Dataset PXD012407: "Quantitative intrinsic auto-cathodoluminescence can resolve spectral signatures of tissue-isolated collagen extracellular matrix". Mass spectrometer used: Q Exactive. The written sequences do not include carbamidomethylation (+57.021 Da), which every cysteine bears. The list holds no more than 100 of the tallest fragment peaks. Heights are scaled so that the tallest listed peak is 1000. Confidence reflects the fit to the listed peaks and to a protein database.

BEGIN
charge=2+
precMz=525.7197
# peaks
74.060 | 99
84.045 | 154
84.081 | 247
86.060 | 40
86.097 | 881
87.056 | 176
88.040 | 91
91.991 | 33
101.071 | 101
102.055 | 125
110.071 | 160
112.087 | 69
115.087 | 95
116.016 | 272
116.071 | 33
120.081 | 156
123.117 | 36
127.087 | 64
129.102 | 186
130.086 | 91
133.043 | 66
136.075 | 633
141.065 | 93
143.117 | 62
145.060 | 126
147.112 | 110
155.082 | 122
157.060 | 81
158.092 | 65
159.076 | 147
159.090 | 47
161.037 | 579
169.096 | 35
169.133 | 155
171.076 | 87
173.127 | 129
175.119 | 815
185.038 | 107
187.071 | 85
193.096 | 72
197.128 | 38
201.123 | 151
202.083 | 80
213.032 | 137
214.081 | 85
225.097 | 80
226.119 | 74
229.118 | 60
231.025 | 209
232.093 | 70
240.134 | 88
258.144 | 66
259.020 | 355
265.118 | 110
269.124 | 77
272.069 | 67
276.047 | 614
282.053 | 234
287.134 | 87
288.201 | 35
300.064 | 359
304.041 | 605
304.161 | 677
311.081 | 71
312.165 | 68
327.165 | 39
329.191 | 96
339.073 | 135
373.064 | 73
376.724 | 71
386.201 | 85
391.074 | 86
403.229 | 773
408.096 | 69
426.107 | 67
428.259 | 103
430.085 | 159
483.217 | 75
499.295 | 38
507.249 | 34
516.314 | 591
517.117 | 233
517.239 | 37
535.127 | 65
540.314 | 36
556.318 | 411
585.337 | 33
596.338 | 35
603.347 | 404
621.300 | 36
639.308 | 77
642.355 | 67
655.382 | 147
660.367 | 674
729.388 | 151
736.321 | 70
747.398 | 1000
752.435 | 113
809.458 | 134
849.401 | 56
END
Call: [-17.0265]-CCSGSLVER (99%)
PTMs: ammonia loss on the N-terminus
Formula: C40H67N13O16S2
Theoretical neutral mass: 1049.4270 Da
Explained intensity: 55%
Identified fragments:
mz,ion
84.045,immonium E-H2O
86.097,immonium L/I
102.055,immonium E
112.087,immonium R-NH3
116.016,a1
133.043,immonium C(cam)
145.060,int. SG
158.092,y1-NH3
173.127,int. SL-CO
175.119,y1
201.123,int. SL
214.081,int. SGS-H2O
229.118,int. VE
232.093,int. SGS
240.134,int. GSL-H2O
258.144,int. GSL
276.047,a2
287.134,y2-NH3
304.041,b2
304.161,y2
373.064,b3-H2O
386.201,y3-NH3
391.074,b3
403.229,y3
430.085,b4-H2O
516.314,y4
517.117,b5-H2O
535.127,b5
585.337,y5-H2O
603.347,y5
642.355,y6-H2O
660.367,y6
729.388,y7-H2O
747.398,y7